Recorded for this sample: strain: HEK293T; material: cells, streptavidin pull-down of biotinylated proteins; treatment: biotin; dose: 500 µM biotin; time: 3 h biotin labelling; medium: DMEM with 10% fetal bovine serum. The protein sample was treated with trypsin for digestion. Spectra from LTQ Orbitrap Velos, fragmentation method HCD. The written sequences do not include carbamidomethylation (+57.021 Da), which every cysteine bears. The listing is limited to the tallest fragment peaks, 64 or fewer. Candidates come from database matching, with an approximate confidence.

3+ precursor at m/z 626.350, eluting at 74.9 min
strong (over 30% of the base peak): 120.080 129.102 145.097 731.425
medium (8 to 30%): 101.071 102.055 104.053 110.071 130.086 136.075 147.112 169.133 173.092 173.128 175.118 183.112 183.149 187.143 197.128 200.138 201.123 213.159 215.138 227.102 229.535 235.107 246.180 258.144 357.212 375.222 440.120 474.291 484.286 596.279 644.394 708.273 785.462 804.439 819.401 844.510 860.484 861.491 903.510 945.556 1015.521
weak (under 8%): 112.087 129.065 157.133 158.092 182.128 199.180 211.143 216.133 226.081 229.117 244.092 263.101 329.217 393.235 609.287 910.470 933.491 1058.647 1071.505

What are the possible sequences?
TASKLCSALTLSGLVEVK
ID confidence: 99%

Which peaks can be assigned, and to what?
mz,ion
102.055,immonium E
129.102,y1-H2O
130.086,y1-NH3
145.097,a2
147.112,y1
173.092,b2
246.180,y2
258.144,internal LSG
329.217,internal SKL
357.212,y3-H2O
375.222,y3
474.291,y4
644.394,y6
731.425,y7
819.401,b8
844.510,y8
945.556,y9
1015.521,b10-H2O
1058.647,y10

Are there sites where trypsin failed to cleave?
Cleavage did not occur after K4; the total is 1.